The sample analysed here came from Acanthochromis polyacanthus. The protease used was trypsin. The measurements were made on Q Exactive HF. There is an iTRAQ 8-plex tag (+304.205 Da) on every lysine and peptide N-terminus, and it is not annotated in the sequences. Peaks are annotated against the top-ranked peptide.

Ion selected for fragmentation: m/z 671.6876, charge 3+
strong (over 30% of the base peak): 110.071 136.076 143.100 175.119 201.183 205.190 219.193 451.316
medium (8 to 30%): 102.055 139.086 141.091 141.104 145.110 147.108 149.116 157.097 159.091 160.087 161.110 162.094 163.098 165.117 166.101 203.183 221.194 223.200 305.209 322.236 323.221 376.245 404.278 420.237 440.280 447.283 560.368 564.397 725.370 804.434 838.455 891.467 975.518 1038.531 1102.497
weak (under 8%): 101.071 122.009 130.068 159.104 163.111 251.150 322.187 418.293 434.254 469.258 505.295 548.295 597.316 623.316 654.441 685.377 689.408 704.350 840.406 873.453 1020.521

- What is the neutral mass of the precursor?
  2012.041 Da, i.e. (m/z − 1.00728) × 3.

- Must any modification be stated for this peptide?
  No modification to report.

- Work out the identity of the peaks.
  175.119 = y1 +R; 322.187 = y2 +F; 469.258 = y3 +F; 597.316 = y4 +Q; 725.370 = y5 +Q; 838.455 = y6 +L; 975.518 = y7 +H; 376.245 = b1 +A; 447.283 = b2 +A; 560.368 = b3 +L; 689.408 = b4 +E; 804.434 = b5 +D; 891.467 = b6 +S; 1038.531 = b7 +F; 873.453 = b6-H2O; 1020.521 = b7-H2O; 101.071 = imm(Q); 102.055 = imm(E); 110.071 = imm(H); 305.209 = intact tag

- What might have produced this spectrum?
  AALEDSFHLQQFFR
Chance of being right: 99%
Other contenders: none found

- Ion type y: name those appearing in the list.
  y1, y2, y3, y4, y5, y6 and y7.

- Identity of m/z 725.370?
  The m/z 725.370 peak is y5, meaning the last 5 residues (QQFFR), charge 1+.

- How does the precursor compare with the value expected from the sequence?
  Calculation gives m/z 671.6880, hence an error of -0.6 ppm.

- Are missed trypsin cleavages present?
  No site was missed.